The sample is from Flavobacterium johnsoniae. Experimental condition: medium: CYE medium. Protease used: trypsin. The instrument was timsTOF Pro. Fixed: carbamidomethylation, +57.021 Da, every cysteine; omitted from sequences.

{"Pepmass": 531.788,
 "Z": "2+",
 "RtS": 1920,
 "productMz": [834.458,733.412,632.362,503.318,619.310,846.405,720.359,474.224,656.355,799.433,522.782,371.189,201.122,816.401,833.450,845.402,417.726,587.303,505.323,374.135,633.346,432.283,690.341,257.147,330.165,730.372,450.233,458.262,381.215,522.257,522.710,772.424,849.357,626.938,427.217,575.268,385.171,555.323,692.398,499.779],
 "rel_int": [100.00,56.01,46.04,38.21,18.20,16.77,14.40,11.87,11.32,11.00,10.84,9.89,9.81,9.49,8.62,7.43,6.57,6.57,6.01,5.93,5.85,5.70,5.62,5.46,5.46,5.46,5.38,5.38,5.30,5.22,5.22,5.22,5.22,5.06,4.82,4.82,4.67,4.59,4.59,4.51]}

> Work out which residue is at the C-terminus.
K (lysine).

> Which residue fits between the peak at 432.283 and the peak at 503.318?
Delta = 71.035; match: alanine (A) (residue mass 71.037).

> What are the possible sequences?
  DITTEAAITK	0.99

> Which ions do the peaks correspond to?
- y8, 834.458
- y7, 733.412
- y6, 632.362
- y5, 503.318
- p-H2O 2+, 522.782
- a2, 201.122
- y8 2+, 417.726
- y4, 432.283
- b3, 330.165